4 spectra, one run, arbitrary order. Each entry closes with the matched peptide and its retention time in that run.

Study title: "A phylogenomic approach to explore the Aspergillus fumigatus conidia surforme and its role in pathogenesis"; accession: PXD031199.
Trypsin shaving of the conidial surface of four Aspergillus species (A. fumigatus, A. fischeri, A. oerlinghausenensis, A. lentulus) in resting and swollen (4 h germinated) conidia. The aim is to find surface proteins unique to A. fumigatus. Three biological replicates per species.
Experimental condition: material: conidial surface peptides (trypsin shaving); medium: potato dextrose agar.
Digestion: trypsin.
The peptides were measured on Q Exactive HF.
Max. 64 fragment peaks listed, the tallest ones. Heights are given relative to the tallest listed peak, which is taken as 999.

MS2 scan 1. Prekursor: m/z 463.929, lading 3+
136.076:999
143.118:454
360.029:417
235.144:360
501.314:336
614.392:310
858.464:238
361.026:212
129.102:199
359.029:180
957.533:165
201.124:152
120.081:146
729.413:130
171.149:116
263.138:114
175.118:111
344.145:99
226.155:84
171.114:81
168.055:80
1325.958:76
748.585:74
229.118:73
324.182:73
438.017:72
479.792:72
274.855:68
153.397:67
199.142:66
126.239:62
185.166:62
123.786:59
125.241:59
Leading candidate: AVYVVEDLPKTR (confidence 99%)
Marked peaks:
- 136.076: Imm-Y
- 143.118: a2
- 171.114: b2
- 171.149: internal-VV-CO
- 175.118: y1
- 199.142: internal-VV
- 201.124: internal-VE-CO
- 226.155: internal-PK
- 229.118: internal-VE
- 235.144: internal-VY-CO
- 263.138: internal-VY
- 344.145: internal-VED
- 501.314: y4
- 614.392: y5
- 729.413: y6
- 858.464: y7
- 957.533: y8
tR = 43.9 min

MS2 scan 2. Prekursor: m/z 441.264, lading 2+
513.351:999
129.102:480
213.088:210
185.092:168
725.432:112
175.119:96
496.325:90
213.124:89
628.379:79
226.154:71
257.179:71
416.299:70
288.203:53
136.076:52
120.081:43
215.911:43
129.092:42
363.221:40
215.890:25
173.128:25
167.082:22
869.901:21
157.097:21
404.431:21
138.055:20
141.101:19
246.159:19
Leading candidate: GVPDPKIR (confidence 99%)
Marked peaks:
- 129.102: a2
- 157.097: b2
- 175.119: y1
- 185.092: internal-PD-CO
- 213.088: internal-PD
- 226.154: a3
- 257.179: y4^2+
- 288.203: y2
- 363.221: y6^2+
- 416.299: y3
- 496.325: y4-NH3
- 513.351: y4
- 628.379: y5
- 725.432: y6
tR = 27.1 min

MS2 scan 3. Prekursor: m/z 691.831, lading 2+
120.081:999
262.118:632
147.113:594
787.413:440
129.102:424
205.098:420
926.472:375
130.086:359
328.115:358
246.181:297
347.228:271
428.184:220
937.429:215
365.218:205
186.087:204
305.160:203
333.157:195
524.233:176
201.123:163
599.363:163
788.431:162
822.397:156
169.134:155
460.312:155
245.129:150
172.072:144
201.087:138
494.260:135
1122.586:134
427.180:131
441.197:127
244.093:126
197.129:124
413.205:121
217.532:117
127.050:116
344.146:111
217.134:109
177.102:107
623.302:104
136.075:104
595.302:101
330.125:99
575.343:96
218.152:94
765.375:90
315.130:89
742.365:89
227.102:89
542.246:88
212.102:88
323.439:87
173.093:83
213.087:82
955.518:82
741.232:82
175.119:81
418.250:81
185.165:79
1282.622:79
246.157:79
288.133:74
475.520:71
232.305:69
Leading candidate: FGGALDGAAEEFAK (confidence 99%)
Marked peaks:
- 120.081: Imm-F
- 129.102: y1-H2O
- 130.086: y1-NH3
- 147.113: y1
- 177.102: a2
- 186.087: internal-GGA
- 201.123: y2-NH3
- 205.098: b2
- 218.152: y2
- 244.093: internal-DGA
- 262.118: b3
- 305.160: a4
- 315.130: internal-DGAA
- 333.157: b4
- 365.218: y3
- 494.260: y4
- 623.302: y5
- 765.375: y7
- 822.397: y8
- 937.429: y9
tR = 49.2 min

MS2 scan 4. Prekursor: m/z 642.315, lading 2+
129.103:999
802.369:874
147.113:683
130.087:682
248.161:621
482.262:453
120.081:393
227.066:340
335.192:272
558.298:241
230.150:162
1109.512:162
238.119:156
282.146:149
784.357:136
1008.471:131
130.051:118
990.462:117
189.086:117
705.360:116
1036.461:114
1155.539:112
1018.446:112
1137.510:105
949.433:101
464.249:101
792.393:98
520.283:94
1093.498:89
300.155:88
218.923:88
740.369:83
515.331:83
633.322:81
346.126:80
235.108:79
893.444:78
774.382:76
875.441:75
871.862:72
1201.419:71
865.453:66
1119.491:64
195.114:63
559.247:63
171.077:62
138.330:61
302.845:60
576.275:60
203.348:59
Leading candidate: (+42.01)-SDTGRKDFSTK (confidence 99%)
Marked peaks:
- 120.081: Imm-F
- 129.103: y1-H2O
- 130.051: b1
- 130.087: y1-NH3
- 147.113: y1
- 171.077: internal-ST-H2O
- 189.086: internal-ST
- 227.066: b2-H2O
- 230.150: y2-H2O
- 235.108: internal-FS
- 248.161: y2
- 335.192: y3
- 346.126: b3
- 464.249: y4-H2O
- 482.262: y4
- 520.283: y9^2+
- 559.247: b5
- 784.357: b7-H2O
- 802.369: b7
- 949.433: b8
- 1008.471: a9
- 1018.446: b9-H2O
- 1036.461: b9
- 1119.491: b10-H2O
- 1137.510: b10
tR = 22.4 min